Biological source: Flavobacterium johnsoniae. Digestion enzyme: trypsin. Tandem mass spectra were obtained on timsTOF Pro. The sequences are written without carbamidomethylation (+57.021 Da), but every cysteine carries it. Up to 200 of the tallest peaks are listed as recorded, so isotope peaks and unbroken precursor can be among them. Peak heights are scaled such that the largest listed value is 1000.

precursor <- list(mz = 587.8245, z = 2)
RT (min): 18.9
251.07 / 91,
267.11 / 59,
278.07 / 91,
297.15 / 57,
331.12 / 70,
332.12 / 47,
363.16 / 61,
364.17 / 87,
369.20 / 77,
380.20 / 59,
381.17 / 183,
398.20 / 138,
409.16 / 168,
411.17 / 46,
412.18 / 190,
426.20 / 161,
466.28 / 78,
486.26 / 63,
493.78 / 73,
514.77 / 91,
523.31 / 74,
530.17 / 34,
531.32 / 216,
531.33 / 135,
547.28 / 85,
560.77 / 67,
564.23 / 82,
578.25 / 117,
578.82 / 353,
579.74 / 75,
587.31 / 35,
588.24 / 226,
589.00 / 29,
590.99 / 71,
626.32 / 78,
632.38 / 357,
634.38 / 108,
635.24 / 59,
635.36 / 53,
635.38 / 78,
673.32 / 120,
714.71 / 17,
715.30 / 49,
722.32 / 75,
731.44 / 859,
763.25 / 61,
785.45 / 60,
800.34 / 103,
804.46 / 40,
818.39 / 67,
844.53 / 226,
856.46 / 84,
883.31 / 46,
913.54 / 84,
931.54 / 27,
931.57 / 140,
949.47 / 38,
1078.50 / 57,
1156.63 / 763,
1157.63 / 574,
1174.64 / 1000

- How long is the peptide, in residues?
  10 residues long.

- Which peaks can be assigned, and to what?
  531.33 y4
632.38 y5
731.44 y6
844.53 y7
931.54 y8
466.28 y8++
331.12 b3
514.77 b9++
913.54 y8-H2O
426.20 b4-H2O
626.32 b6-H2O
578.82 precursor-H2O++
1174.64 precursor

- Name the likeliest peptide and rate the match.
  ENSIVTEVRK, probability 99%

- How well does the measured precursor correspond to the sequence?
  The calculated m/z is 587.8250, so the error is -0.8 ppm.

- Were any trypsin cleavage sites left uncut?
  Uncut after R9; total 1.